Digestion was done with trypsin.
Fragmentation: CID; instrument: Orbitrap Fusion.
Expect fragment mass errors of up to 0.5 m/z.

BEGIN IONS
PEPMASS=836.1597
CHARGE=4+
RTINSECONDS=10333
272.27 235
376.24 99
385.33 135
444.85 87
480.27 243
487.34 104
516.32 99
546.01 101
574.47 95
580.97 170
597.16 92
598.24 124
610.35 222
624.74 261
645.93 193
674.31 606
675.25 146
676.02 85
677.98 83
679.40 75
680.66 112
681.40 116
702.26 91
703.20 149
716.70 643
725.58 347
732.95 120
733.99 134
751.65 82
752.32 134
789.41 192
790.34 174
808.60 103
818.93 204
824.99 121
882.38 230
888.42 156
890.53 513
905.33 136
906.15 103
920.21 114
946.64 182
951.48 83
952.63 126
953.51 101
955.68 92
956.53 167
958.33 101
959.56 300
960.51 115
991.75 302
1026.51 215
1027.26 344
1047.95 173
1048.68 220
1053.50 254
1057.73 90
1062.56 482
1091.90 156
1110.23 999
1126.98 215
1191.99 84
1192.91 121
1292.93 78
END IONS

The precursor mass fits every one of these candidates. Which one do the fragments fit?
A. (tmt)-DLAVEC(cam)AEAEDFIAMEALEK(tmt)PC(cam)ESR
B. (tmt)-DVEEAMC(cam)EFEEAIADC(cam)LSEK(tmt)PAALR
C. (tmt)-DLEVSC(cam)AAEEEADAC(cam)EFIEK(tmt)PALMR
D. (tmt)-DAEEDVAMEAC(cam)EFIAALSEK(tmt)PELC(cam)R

D, i.e. (tmt)-DAEEDVAMEAC(cam)EFIAALSEK(tmt)PELC(cam)R.

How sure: 99%
What each peak is:
mz,ion
716.70,y10(2+)
674.31,y5 or b4
890.53,y21(3+)
991.75,b16(2+)
959.56,b7
882.38,y13(2+)
1026.51,y15(2+)
1126.98,y17(2+)
818.93,y19(3+)
789.41,b5
946.64,y14(2+)
1047.95,b17(2+)
580.97,y7(2+)
1091.90,b18(2+)
888.42,b6
960.51,b7 M+1
808.60,y12(2+)
516.32,y6(2+)
1191.99,y18(2+)